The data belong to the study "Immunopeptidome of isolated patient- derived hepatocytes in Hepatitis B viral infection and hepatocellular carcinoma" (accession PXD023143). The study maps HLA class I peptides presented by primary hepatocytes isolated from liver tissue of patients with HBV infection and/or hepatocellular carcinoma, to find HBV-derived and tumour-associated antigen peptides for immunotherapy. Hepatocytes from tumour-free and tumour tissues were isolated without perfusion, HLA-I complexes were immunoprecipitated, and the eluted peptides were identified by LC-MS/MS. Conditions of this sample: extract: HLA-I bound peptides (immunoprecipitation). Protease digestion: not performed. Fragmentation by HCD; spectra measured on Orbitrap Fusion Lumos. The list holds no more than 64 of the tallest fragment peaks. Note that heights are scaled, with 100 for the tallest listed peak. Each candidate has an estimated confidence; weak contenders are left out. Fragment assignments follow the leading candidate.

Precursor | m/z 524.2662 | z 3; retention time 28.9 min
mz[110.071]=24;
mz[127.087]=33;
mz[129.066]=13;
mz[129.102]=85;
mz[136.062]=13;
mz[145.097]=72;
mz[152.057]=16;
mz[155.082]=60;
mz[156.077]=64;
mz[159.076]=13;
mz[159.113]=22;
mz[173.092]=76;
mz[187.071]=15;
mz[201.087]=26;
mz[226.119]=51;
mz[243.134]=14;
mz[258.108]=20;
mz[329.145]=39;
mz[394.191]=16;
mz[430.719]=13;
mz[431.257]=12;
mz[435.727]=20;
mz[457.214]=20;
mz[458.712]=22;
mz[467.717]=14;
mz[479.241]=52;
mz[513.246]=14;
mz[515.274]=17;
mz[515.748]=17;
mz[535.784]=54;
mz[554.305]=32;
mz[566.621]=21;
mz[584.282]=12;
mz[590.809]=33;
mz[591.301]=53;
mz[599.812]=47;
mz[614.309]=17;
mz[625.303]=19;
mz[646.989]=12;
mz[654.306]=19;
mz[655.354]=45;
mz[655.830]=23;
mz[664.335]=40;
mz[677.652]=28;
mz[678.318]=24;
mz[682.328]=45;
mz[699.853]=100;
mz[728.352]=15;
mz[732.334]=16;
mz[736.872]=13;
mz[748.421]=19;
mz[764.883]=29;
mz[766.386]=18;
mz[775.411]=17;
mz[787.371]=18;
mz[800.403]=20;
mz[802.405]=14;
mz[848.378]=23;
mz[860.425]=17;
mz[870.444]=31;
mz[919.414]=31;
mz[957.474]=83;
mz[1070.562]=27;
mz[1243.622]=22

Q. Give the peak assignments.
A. y1 156.077 | y5 554.305 | y6 655.354 | y8 870.444 | y8 2+ 435.727 | y9 957.474 | y9 2+ 479.241 | y10 1070.562 | y10 2+ 535.784 | y11 2+ 599.812 | y12 2+ 664.335 | y13 2+ 699.853 | b2 173.092 | b6 614.309 | y7-NH3 766.386 | y11-H2O 2+ 590.809 | y11-NH3 2+ 591.301 | b2-H2O 155.082 | b3-H2O 226.119 | a2 145.097 | int. TG 159.076 | int. AE 201.087 | int. EQ 258.108 | int. AEQ 329.145 | immonium H 110.071

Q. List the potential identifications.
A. ATAEQISSQTGNKVH 99%

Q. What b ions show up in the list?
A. b2 and b6.

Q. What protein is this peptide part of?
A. 2,4-dienoyl-CoA reductase [(3E)-enoyl-CoA-producing], mitochondrial (DECR1, Q16698), residues 98 to 112.

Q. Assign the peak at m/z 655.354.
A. The m/z 655.354 peak is y6, meaning the last 6 residues (TGNKVH), charge 1+.

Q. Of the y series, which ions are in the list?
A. y1, y5, y6, y8, y9, y10, y11, y12 and y13.